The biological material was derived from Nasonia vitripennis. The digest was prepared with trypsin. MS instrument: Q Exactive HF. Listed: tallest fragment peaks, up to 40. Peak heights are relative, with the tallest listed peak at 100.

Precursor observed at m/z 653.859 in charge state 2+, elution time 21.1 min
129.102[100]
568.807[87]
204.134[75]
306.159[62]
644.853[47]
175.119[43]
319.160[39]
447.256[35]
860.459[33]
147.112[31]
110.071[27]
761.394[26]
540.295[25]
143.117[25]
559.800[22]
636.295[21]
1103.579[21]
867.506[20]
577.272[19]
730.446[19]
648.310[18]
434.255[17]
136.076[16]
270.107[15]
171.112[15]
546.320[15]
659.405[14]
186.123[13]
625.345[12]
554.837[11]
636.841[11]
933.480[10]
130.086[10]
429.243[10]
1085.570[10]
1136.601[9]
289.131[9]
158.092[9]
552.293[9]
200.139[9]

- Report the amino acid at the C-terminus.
  Lysine, written K.

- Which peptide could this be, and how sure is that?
  GLGPDHALVKDGK (confident, 99%)

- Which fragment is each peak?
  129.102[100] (y1-H2O)
568.807[87] (y11 2+)
204.134[75] (y2)
306.159[62] (?)
644.853[47] (precursor-H2O 2+)
175.119[43] (?)
319.160[39] (y3)
447.256[35] (y4)
860.459[33] (b9)
147.112[31] (y1)
110.071[27] (Imm-H)
761.394[26] (b8)
540.295[25] (y10 2+)
143.117[25] (a2)
559.800[22] (y11-H2O 2+)
636.295[21] (?)
1103.579[21] (b11)
867.506[20] (y8)
577.272[19] (b6)
730.446[19] (y7)
648.310[18] (b7)
434.255[17] (y8 2+)
136.076[16] (?)
270.107[15] (int(GPD))
171.112[15] (b2)
546.320[15] (y5)
659.405[14] (y6)
186.123[13] (y2-H2O)
625.345[12] (y12 2+)
554.837[11] (?)
636.841[11] (?)
933.480[10] (?)
130.086[10] (y1-NH3)
429.243[10] (y4-H2O)
1085.570[10] (b11-H2O)
1136.601[9] (y11)
289.131[9] (?)
158.092[9] (?)
552.293[9] (b11 2+)
200.139[9] (a3)

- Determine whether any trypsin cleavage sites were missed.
  1 skipped, after K10.